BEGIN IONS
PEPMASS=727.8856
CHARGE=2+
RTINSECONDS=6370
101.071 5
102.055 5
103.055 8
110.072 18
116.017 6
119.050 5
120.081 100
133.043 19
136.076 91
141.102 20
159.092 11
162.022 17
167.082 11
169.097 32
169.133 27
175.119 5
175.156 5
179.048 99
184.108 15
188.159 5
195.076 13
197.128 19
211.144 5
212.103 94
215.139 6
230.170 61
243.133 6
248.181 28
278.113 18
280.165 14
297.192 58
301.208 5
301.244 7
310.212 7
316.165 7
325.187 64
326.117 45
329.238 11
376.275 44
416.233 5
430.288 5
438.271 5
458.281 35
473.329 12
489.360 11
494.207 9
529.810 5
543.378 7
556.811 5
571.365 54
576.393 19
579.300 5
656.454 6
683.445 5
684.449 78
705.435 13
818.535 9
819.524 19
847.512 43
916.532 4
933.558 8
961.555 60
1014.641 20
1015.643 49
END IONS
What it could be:
  [TMT6plex]-VELLYNPAFC[Carbamidomethyl] (0.90)
Modified residues: a TMT 6/10/11-plex tag on the N-terminus and carbamidomethylation on C10 | Chemical formula: C65[13C]4H104N13[15N]O18S | Calculated monoisotopic mass: 1453.7478 Da | Bonds covered: 8 of 9 | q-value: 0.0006 | Taxon: Bos taurus | Neutral mass: 1453.757 Da | Termini: one end was not made by the enzyme | Order not shown by the fragments: P7-A8
Fragment annotation:
102.06: imm. E
120.08: imm. F
133.04: imm. C(cam)
136.08: imm. Y
141.10: internal PA-CO
169.10: internal PA
179.05: y1
184.11: internal NP-CO
212.10: internal NP
215.14: internal EL-CO
230.17: tag ion
243.13: internal EL
278.11: internal YN
301.24: a1
316.17: internal PAF
326.12: y2
329.24: b1
430.29: a2
458.28: b2
494.21: y4
571.37: b3
656.45: a4
684.45: b4
847.51: b5
933.56: a6
961.56: b6

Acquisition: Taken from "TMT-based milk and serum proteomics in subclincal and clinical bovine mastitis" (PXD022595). The analysed material came from Bos taurus. Sample details: material: serum. Protein cleavage by trypsin. Measurements were performed with Q Exactive as the instrument.